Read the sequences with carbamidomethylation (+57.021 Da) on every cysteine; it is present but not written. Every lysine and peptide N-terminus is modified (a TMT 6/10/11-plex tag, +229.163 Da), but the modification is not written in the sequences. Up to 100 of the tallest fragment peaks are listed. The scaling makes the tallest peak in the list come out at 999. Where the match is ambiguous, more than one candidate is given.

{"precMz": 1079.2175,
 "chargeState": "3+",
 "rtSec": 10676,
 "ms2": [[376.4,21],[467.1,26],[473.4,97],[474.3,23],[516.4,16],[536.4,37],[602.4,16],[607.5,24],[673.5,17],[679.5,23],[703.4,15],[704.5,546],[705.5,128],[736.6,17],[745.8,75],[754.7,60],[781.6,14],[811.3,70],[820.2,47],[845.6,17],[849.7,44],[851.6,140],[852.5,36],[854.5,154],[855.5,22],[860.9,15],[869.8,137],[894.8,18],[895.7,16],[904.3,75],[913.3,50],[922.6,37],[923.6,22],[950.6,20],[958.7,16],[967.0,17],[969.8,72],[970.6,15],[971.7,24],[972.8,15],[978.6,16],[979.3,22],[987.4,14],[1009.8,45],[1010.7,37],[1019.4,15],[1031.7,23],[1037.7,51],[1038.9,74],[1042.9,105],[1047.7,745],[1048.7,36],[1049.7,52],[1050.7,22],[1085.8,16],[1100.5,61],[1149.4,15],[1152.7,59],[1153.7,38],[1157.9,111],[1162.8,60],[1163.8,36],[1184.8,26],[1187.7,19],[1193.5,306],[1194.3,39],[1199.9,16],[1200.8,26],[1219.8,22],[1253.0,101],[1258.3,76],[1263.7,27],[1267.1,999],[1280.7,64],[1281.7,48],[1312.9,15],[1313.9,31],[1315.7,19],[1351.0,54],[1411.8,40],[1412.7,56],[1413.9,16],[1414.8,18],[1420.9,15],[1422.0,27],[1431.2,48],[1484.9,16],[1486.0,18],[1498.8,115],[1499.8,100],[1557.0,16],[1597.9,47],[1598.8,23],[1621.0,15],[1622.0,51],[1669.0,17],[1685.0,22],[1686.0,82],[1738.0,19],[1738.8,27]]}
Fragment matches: 376.4: y1; 536.4: y2; 607.5: y3; 704.5: y4; 851.6: y5; 1152.7: y8; 1280.7: y9; 1411.8: y10; 1498.8: y11; 1597.9: y12; 679.5: b4; 849.7: b6; 1049.7: b8; 1162.8: b9; 1219.8: b10; 754.7: b13^2; 820.2: b14^2; 869.8: b15^2; 913.3: b16^2; 1042.9: b18^2; 1157.9: b20^2; 1193.5: b21^2; 1263.7: y9-NH3; 1031.7: b8-H2O; 705.5: y4 iso1; 852.5: y5 iso1; 1050.7: b8 iso1; 1153.7: y8 iso1; 1163.8: b9 iso1; 1281.7: y9 iso1; 1499.8: y11 iso1; 1598.8: y12 iso1
Possible sequences:
1) HQALGITVLGSNSMVSMQDDAFPACK (0.99)
Elemental formula: C133[13C]8H229N35[15N]2O43S3; Precursor error: +2.0 ppm; Matched intensity: 39%; Bond coverage: 17 of 25; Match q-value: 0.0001; From protein: Microtubule-associated protein 1S (MAP1S, Q66K74); Location: 1031-1056; Measured neutral mass: 3234.631 Da; Order not fixed by the main ion series: H1-L4, G5-I6, T7-V8, S11-S13

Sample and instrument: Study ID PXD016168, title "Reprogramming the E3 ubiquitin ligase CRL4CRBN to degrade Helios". Source species: Homo sapiens. Conditions of this sample: run type: fraction series; strain: Jurkat; material: cells; health: T-cell acute lymphoblastic leukemia cell line; time: 4 hours; tmt channels: vehicle (DMSO) x3, ALV1 1 µM, ALV2 1 µM; fraction: 14. The peptides come from proteins digested with trypsin. MS instrument: Orbitrap Fusion Lumos | fragmentation: CID. Low-resolution MS/MS; allow 0.5 m/z on fragment masses.